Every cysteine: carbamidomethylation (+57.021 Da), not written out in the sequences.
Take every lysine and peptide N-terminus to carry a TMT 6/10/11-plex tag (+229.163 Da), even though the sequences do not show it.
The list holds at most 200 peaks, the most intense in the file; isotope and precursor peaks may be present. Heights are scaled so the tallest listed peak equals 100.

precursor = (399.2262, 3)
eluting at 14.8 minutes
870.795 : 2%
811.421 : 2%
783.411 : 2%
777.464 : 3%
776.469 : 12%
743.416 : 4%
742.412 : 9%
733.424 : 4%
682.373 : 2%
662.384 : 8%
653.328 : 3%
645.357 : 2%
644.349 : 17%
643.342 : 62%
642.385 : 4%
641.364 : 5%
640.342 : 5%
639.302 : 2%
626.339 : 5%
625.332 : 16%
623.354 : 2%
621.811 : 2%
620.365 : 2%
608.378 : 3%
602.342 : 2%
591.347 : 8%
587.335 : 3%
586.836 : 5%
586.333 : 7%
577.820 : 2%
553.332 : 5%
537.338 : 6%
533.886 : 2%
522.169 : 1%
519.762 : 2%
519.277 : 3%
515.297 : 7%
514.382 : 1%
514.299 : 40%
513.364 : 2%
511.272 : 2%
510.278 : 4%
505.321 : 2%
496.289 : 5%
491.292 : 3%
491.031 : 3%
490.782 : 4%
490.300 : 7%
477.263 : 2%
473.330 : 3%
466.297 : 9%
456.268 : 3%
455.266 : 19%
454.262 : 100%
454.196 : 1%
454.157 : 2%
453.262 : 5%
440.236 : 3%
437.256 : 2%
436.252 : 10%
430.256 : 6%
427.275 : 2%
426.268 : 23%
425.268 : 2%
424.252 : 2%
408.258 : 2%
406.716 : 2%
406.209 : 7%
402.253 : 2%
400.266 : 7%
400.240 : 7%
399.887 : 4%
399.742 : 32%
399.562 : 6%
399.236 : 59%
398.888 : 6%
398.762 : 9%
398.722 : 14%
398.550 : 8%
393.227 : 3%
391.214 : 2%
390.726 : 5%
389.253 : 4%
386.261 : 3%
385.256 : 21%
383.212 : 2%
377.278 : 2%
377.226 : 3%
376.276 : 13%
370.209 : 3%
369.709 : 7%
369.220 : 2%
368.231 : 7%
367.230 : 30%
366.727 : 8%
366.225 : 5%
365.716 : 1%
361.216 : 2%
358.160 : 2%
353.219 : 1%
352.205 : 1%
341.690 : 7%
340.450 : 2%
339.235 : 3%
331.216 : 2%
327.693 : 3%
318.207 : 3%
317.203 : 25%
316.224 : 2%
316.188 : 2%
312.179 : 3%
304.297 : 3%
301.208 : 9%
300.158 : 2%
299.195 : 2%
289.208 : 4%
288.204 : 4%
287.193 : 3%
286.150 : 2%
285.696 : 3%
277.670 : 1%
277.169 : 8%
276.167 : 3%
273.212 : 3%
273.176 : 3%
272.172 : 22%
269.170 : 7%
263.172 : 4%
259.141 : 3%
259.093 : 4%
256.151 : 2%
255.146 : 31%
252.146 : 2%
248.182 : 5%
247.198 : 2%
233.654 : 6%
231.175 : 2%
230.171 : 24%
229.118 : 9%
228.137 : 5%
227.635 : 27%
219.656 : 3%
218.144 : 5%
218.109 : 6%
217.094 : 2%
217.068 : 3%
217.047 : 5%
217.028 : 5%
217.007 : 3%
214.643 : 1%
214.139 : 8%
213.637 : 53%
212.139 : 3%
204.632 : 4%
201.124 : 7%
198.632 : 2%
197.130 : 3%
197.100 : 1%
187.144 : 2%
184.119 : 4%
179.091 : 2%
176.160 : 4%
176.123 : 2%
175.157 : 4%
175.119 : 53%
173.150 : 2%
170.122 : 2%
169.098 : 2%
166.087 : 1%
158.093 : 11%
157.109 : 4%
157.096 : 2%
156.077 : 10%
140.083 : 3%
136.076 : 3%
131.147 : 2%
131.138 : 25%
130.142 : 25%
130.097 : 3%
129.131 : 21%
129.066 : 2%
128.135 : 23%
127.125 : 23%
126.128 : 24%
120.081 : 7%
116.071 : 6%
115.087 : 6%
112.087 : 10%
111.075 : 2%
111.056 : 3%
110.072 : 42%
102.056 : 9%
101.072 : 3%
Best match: SHVEELPR
Probability: 99%
Molecular formula: C49[13C]4H87N14[15N]O16
Calculated mass: 1194.6560 Da
Error: +0.7 ppm
Intensity explained: 55%
Cleavages seen: 7 of 7
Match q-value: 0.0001
From protein: Unconventional myosin-IXb (Myo9b, Q63358)
Protein's organism: Rattus norvegicus
Annotated peaks:
* 175.119 = y1
* 272.172 = y2
* 385.256 = y3
* 514.299 = y4
* 643.342 = y5
* 742.412 = y6
* 440.236 = y7^2
* 317.203 = b1
* 454.262 = b2
* 227.635 = b2^2
* 553.332 = b3
* 277.169 = b3^2
* 682.373 = b4
* 341.690 = b4^2
* 811.421 = b5
* 406.209 = b5^2
* 157.109 = y1-H2O
* 158.093 = y1-NH3
* 255.146 = y2-NH3
* 496.289 = y4-H2O
* 625.332 = y5-H2O
* 436.252 = b2-H2O
* 426.268 = a2
* 393.227 = precursor-H2O^3
* 201.124 = int. VE-CO
* 229.118 = int. VE
* 259.093 = int. EE
* 358.160 = int. VEE
* 102.056 = imm(E)
* 110.072 = imm(H)
* 112.087 = imm(R-NH3)
* 230.171 = intact tag
* 126.128 = reporter ion
* 127.125 = reporter ion
* 128.135 = reporter ion
* 129.131 = reporter ion
* 130.142 = reporter ion
* 131.138 = reporter ion
* 131.147 = reporter ion
* 111.075 = imm(H) iso1
* 176.123 = y1 iso1
* 228.137 = b2^2 iso1
* 231.175 = intact tag iso1
* 256.151 = y2-NH3 iso1
* 273.176 = y2 iso1
* 277.670 = b3^2 iso1
* 318.207 = b1 iso1
* 386.261 = y3 iso1
* 427.275 = a2 iso1
* 437.256 = b2-H2O iso1
* 455.266 = b2 iso1
* 456.268 = b2 iso2
* 626.339 = y5-H2O iso1
* 644.349 = y5 iso1
* 645.357 = y5 iso2
* 743.416 = y6 iso1

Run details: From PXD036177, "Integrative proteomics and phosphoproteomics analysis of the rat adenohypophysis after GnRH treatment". The sample under study is from Rattus norvegicus. Cleavage enzyme: trypsin. Recorded with HCD fragmentation (instrument: Q Exactive HF).